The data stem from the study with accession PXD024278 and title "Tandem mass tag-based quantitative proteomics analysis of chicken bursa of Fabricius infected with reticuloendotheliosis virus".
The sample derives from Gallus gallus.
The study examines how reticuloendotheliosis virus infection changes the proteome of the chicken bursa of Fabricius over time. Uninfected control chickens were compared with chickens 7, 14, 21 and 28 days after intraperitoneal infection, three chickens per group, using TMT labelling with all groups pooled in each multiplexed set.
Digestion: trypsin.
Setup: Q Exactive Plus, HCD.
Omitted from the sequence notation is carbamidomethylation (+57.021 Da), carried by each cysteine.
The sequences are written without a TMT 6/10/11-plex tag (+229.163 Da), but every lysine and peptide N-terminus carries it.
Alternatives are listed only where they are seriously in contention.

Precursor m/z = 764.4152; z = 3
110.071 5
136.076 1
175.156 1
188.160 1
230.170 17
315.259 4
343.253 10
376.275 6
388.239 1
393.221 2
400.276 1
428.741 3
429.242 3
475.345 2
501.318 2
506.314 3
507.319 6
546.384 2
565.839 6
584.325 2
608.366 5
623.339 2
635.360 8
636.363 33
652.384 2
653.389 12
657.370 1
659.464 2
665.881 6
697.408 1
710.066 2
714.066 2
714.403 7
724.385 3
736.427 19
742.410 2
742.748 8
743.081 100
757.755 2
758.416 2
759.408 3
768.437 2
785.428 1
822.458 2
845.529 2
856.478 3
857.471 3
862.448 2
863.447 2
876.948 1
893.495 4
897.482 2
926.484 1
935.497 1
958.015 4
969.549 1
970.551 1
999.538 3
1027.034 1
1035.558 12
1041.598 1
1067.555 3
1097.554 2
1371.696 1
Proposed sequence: M(+15.99)EAAIAEAEERGELAVK [probable, 90%]
Modifications: oxidation on M1
Molecular formula: C92[13C]8H169N23[15N]2O33S
Calculated monoisotopic mass: 2290.2244 Da
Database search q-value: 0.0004
Interpreted peaks: 743.081 parent-64(3+), 230.170 tag ion, 376.275 y1, 565.839 y8(2+), 665.881 y10(2+), 893.495 y15(2+), 958.015 y16(2+), 475.345 y2, 501.318 y7(2+), 897.482 b7-64, 584.325 b4-64, 845.529 y6, 546.384 y3, 659.464 y4, 822.458 y13(2+), 758.416 parent-18(3+), 697.408 b5-64, 657.370 y10-17(2+)